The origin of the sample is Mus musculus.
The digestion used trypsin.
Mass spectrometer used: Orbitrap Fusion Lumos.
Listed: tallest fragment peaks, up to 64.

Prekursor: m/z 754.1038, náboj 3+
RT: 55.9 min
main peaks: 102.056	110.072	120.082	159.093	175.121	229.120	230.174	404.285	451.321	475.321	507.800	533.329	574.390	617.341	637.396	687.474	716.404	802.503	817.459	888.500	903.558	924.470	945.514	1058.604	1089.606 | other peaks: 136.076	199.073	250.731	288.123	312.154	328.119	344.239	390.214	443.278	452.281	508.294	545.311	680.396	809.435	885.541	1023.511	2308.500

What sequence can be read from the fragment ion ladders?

Precursor m/z 754.1038, charge 3+, neutral mass 2259.290 Da.

y series, read from the C-terminus, beginning at water plus a proton (19.018):
y1 175.121: +156.103 = R
y3 390.214: +215.093 = a gap, perhaps N + T, or Q + S
y5 617.341: +227.127 = a gap, perhaps A + R, or L/I + N, or Q + V
y6 716.404: +99.063 = V
y7 817.459: +101.055 = T
y8 888.500: +71.041 = A
y9 945.514: +57.014 = G
y10 1058.604: +113.090 = L/I
Intact peptide (MH+) less the final y ion: 1201.69 = an unassigned stretch

b ions read from the N-terminal end; the starting point is a proton (1.007):
b1 404.285: +403.278 = V with the terminal +304.21
b2 475.321: +71.036 = A
b3 574.390: +99.069 = V
b4 687.474: +113.084 = L/I
b5 802.503: +115.029 = D
b6 903.558: +101.055 = T
b8 1089.606: +186.048 = a gap, perhaps A + D, or E + G

From b 1089.606, y 1058.604 and the neutral mass: 113.09 = L/I

The steps fix (+304.21)-VAVLDT(186.048 Da)LLGATV(227.127 Da)(215.093 Da)R, where a mass stands for residues that they leave open. Each L may be isoleucine.

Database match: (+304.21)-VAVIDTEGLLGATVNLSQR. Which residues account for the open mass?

EG accounts for the 186.048 gap (calc. 186.064).
NL accounts for the 227.127 gap (calc. 227.127).
SQ accounts for the 215.093 gap (calc. 215.091).
Peptide mass: 2259.276 Da (calculated).

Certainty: 0.99
Peak annotations:
175.121 → y1
390.214 → y3
617.341 → y5
716.404 → y6
817.459 → y7
888.500 → y8
945.514 → y9
1058.604 → y10
404.285 → b1
475.321 → b2
574.390 → b3
687.474 → b4
802.503 → b5
903.558 → b6
1089.606 → b8
885.541 → b6-H2O
229.120 → int ID
288.123 → int TEG
102.056 → imm E